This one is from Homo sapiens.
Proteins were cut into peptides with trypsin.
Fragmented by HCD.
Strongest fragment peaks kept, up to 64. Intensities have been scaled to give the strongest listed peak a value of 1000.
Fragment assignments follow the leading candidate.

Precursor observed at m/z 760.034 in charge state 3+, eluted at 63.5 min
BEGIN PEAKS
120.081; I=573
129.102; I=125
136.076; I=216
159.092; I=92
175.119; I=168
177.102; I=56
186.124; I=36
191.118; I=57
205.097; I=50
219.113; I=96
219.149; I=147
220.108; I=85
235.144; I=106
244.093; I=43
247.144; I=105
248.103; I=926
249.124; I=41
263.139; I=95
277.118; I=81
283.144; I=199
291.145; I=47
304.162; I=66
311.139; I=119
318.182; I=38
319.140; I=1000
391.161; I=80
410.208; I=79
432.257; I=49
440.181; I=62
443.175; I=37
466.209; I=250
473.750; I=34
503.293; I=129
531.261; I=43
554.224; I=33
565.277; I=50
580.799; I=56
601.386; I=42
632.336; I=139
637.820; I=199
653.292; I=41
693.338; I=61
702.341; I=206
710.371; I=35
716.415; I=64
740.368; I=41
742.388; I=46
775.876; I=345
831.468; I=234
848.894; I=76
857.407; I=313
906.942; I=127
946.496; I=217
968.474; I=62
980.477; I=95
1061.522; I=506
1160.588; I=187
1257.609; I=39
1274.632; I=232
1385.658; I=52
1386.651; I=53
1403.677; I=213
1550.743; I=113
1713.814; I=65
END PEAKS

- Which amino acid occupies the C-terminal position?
  Arginine, symbol R.

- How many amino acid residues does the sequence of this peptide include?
  The peptide is 19 residues long.

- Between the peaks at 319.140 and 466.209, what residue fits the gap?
  The residue mass of phenylalanine (F) is 147.068, which matches the gap of 147.069.

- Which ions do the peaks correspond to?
  - 319.140: b(3)
- 248.103: b(2)
- 120.081: F immonium
- 1061.522: y(9)
- 775.876: y(13)++
- 857.407: y(14)++
- 466.209: b(4)
- 831.468: y(7)
- 1274.632: y(11)
- 946.496: y(8)
- 136.076: Y immonium
- 1403.677: y(12)
- 702.341: y(12)++
- 283.144: internal YF-CO
- 637.820: y(11)++
- 1160.588: y(10)
- 175.119: y(1)
- 219.149: internal FV-CO
- 632.336: y(5)
- 503.293: y(4)
- 906.942: y(15)++
- 311.139: internal YF
- 1550.743: y(13)
- 235.144: internal VY-CO
- 247.144: internal FV
- 219.113: internal FA
- 263.139: internal VY
- 980.477: y(16)++
- 220.108: a(2)
- 277.118: internal FE
- 391.161: internal FEN
- 410.208: internal FVY
- 848.894: y(14)-NH3++
- 304.162: y(2)
- 1713.814: y(14)
- 440.181: internal YFE
- 693.338: y(12)-H2O++
- 191.118: internal FA-CO
- 580.799: y(10)++
- 1386.651: y(12)-NH3
- 1385.658: y(12)-H2O
- 565.277: b(5)
- 432.257: y(3)
- 291.145: a(3)
- 531.261: y(9)++
- 244.093: internal EN
- 249.124: internal FE-CO
- 1257.609: y(11)-NH3
- 318.182: internal AFV
- 473.750: y(8)++
- 554.224: internal YFEN

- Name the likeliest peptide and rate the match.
  [Carbamyl]-GFAFVYFENVDDAKEAKER
Assignment confidence: 99%

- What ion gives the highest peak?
  m/z 319.140, ion b(3), the first 3 residues (GFA), charge 1+.

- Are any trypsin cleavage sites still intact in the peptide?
  The enzyme failed to cut after K14 and K17, giving a count of 2.